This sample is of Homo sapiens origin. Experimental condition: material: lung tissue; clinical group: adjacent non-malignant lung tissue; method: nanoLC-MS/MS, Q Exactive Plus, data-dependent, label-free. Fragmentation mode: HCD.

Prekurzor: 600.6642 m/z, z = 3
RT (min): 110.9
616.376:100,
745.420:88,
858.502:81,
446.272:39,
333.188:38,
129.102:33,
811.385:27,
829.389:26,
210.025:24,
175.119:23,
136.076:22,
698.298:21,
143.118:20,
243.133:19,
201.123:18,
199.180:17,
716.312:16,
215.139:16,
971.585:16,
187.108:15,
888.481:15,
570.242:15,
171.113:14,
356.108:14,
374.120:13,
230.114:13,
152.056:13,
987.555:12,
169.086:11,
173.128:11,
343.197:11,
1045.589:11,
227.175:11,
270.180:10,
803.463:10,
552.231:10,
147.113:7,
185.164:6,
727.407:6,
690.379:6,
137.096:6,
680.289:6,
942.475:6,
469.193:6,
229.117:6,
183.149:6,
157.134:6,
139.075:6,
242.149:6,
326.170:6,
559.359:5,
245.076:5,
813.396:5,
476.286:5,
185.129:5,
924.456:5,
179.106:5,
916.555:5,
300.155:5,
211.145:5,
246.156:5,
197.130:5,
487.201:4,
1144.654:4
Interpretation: EDELTQLILEGLISAR, probability 0.99
Modified residues: none; Molecular formula: C78H134N20O28; Calculated mass: 1798.9676 Da; Error: +1.7 ppm; Protein: COP9 signalosome complex subunit 1 (GPS1, Q13098); Protein's organism: Homo sapiens; Order not shown by the fragments: E1-D2, T5-Q6
Interpreted peaks:
175.119,y1
246.156,y2
333.188,y3
446.272,y4
559.359,y5
616.376,y6
745.420,y7
858.502,y8
971.585,y9
245.076,b2
374.120,b3
487.201,b4
716.312,b6
829.389,b7
942.475,b8
727.407,y7-H2O
356.108,b3-H2O
469.193,b4-H2O
570.242,b5-H2O
698.298,b6-H2O
811.385,b7-H2O
924.456,b8-H2O
143.118,internal-GL-CO
171.113,internal-GL
173.128,internal-IS-CO
197.130,internal-LT-H2O
199.180,internal-LI-CO
201.123,internal-IS
215.139,internal-LT
227.175,internal-LI
230.114,internal-TQ
242.149,internal-QL
243.133,internal-EL
300.155,internal-LEG
343.197,internal-LTQ